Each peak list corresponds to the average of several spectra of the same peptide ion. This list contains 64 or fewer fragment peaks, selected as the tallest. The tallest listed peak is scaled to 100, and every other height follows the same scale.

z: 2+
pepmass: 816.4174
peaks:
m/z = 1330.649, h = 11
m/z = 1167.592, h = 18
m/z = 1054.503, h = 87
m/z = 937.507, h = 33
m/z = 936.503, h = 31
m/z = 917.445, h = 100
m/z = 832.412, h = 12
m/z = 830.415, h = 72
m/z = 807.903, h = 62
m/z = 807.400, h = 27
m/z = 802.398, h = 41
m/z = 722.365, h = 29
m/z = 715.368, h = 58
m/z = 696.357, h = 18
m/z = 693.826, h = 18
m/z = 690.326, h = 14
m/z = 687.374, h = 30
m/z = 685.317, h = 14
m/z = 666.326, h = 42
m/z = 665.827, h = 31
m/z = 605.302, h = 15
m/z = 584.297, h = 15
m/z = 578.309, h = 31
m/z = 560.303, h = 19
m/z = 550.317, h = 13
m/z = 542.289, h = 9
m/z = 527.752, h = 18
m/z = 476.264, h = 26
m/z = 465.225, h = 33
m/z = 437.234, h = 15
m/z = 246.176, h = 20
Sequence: TSIYLHSPQETEVK
Estimated confidence: near certain
Lower-ranked matches: none in contention
Monoisotopic mass: 1630.8203 Da; Explained intensity: 88%; Bond coverage: 9 of 13; Stretches of unproven order: T1-S2, P8-Q9, T11-E12, V13-K14
What each peak is:
246.176	y2
437.234	a4
465.225	b4
476.264	y4
527.752	y9²⁺
550.317	a5
560.303	b5-H2O
578.309	b5
584.297	y10²⁺
605.302	y5
665.827	y11²⁺
666.326	y11²⁺ iso1
685.317	b12-NH3²⁺
687.374	a6
693.826	b12²⁺
715.368	b6
722.365	y12²⁺
802.398	b7
807.400	precursor-H2O²⁺
807.903	precursor-NH3²⁺
830.415	y7
917.445	y8
1054.503	y9
1167.592	y10
1330.649	y11

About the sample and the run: Sample organism: Zea mays. The data were collected using CID fragmentation.